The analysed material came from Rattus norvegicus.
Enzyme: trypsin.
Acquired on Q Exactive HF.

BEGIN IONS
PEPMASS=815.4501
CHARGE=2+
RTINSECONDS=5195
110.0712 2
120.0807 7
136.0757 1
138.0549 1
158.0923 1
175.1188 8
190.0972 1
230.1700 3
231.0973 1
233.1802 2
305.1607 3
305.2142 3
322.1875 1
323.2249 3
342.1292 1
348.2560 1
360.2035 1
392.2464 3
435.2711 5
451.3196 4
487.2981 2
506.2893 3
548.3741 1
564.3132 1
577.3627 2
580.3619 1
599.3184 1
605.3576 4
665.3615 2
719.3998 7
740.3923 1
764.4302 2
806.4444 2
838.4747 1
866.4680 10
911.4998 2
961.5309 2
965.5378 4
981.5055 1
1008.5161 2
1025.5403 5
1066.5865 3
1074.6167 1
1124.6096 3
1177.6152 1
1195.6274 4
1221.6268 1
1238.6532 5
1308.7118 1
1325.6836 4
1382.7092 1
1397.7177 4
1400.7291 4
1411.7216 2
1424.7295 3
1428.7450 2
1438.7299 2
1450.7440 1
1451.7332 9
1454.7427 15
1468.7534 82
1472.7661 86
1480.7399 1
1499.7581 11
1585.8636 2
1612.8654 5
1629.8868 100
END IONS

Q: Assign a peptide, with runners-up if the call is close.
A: {"[TMTpro]-SNVNFVTEIFR": "99%"}

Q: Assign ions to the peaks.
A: precursor = 1629.8868; b5 = 866.4680; y1 = 175.1188; b4 = 719.3998; imm. F = 120.0807; y8 = 1025.5403; y10 = 1238.6532; y3 = 435.2711; b8 = 1195.6274; b3 = 605.3576; b6 = 965.5378; b2 = 506.2893; y9 = 1124.6096; y2-NH3 = 305.1607; b1 = 392.2464; cleaved tag = 305.2142; b7 = 1066.5865; y6 = 764.4302; y7 = 911.4998; y5 = 665.3615; y8-NH3 = 1008.5161; a3 = 577.3627; precursor-H2O++ = 806.4444; y10-NH3 = 1221.6268; y1-NH3 = 158.0923; b9 = 1308.7118; y4 = 564.3132; a5 = 838.4747; y2 = 322.1875; b8-H2O = 1177.6152

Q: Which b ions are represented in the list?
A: b1, b2, b3, b4, b5, b6, b7, b8 and b9.